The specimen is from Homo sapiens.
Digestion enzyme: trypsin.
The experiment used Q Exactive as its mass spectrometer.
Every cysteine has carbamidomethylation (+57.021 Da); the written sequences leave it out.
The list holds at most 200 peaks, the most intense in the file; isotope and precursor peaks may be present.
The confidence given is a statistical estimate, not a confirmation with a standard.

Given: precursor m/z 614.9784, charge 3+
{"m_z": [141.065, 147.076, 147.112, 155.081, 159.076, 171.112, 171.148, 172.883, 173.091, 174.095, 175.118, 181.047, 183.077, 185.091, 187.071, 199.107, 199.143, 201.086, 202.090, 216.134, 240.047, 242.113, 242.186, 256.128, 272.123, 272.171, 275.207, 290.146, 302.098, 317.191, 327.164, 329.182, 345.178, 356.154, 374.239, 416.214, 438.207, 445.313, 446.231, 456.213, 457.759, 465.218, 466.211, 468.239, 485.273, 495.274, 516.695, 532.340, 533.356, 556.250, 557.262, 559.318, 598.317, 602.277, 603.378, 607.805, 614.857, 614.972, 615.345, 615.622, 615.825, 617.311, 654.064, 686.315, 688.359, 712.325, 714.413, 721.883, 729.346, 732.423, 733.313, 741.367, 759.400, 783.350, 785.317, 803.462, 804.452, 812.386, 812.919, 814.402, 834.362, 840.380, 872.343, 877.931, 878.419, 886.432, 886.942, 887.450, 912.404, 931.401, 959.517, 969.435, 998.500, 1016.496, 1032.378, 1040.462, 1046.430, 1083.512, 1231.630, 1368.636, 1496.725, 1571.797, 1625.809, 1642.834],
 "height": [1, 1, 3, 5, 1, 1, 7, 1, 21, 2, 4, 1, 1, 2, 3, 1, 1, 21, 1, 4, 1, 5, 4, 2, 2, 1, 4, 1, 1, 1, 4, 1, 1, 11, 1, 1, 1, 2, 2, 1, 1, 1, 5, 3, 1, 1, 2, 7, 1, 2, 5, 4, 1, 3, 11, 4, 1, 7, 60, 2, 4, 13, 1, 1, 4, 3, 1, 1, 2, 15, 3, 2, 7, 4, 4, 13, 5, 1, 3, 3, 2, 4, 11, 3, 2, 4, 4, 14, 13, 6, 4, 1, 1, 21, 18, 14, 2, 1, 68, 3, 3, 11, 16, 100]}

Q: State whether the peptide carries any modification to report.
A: No modification to report.

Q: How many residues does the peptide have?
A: Number of residues: 17.

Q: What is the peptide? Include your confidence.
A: AEAERPEEQAEASGLKK (confidence 99%)

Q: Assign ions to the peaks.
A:
m/z 141.065: internal AS-H2O
m/z 147.112: y1
m/z 159.076: internal AS
m/z 171.112: internal GL
m/z 173.091: a2
m/z 174.095: a2+i
m/z 183.077: b2-H2O
m/z 201.086: b2
m/z 202.090: b2+i
m/z 242.186: internal LK
m/z 272.123: b3
m/z 275.207: y2
m/z 329.182: internal ASGL
m/z 445.313: y4
m/z 532.340: y5
m/z 556.250: b10(2+)
m/z 557.262: b5
m/z 603.378: y6
m/z 614.972: parent(3+)
m/z 714.413: y7-H2O
m/z 721.883: y13(2+)
m/z 732.423: y7
m/z 783.350: b7
m/z 803.462: y8
m/z 812.919: y15-H2O(2+)
m/z 877.931: y16-NH3(2+)
m/z 886.432: y16(2+)
m/z 886.942: y16(2+)+i
m/z 912.404: b8
m/z 1040.462: b9
m/z 1571.797: y14
m/z 1625.809: y15-NH3
m/z 1642.834: y15

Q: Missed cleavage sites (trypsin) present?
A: 1 found, after K16.

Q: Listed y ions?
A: y1, y2, y4, y5, y6, y7, y8, y13, y14, y15 and y16.

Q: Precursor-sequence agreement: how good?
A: Taking 614.9779 as the calculated m/z, the error equals +0.8 ppm.